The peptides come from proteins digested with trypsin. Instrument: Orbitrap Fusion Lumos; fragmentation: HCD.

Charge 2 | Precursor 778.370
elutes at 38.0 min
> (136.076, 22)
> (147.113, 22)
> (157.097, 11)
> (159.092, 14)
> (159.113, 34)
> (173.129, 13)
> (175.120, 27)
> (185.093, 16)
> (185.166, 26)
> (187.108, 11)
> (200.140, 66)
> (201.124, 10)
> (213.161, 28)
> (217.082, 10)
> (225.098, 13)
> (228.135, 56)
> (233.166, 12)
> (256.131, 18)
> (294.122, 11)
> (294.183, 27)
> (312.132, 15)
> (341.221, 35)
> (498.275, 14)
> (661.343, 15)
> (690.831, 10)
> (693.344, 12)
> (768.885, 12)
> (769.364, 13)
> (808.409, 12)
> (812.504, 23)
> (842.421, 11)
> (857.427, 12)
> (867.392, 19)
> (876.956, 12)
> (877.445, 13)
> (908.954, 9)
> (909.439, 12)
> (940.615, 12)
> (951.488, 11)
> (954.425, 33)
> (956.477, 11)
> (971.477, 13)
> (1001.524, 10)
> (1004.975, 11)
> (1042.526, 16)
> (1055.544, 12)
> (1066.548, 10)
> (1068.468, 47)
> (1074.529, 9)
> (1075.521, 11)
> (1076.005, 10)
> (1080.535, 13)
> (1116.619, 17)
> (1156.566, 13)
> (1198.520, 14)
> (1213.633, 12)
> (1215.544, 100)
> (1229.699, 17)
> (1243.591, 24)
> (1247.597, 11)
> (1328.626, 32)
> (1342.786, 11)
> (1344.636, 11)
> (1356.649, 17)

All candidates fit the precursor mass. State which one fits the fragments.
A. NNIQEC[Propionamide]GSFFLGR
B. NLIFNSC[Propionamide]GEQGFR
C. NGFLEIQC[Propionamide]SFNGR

B
Totals of matched b and y ions: 1 for A, 9 for B and 1 for C.

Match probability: 90%
Peak labels: 175.120 is y1, 693.344 is y6, 867.392 is y7, 954.425 is y8, 1068.468 is y9, 1215.544 is y10, 1328.626 is y11, 228.135 is b2, 341.221 is b3, 1198.520 is y10-NH3, 200.140 is a2